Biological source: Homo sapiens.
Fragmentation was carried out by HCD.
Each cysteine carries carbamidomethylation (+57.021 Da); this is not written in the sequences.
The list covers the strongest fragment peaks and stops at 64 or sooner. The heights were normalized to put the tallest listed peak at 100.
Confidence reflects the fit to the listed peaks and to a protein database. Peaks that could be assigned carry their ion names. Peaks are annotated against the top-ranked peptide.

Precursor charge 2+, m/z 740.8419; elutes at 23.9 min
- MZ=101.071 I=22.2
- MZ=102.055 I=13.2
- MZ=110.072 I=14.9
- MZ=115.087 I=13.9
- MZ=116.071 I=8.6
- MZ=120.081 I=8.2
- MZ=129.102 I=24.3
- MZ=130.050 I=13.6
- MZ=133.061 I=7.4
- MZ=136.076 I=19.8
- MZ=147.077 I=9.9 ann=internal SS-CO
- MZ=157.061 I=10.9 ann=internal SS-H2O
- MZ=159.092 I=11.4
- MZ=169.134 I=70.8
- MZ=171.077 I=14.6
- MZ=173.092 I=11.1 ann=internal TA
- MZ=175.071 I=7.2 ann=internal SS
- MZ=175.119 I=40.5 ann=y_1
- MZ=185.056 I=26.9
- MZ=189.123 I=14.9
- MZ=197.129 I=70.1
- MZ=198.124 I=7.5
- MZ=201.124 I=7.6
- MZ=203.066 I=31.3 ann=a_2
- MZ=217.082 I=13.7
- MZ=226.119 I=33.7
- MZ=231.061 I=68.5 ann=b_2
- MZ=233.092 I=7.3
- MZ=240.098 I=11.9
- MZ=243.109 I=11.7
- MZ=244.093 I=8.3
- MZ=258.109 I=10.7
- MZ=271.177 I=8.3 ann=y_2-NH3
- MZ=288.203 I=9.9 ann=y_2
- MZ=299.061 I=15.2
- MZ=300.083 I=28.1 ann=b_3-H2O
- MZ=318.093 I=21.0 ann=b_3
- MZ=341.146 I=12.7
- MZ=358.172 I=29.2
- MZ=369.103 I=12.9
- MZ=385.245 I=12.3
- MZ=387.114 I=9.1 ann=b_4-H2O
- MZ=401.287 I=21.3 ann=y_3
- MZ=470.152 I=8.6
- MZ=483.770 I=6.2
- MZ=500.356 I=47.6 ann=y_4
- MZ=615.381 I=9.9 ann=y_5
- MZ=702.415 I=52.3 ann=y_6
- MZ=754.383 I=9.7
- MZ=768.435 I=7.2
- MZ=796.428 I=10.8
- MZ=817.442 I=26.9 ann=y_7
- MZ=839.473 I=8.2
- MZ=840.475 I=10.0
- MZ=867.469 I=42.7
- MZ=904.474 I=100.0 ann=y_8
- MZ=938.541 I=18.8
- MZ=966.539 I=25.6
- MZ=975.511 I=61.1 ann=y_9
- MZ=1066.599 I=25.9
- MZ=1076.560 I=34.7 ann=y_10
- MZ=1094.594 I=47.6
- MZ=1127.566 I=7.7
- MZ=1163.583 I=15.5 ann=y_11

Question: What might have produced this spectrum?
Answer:
  DDSSTASDSDVLIR, probability 99%

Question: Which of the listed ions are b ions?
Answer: b2 and b3.

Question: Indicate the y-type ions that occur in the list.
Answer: y1, y2, y3, y4, y5, y6, y7, y8, y9, y10 and y11.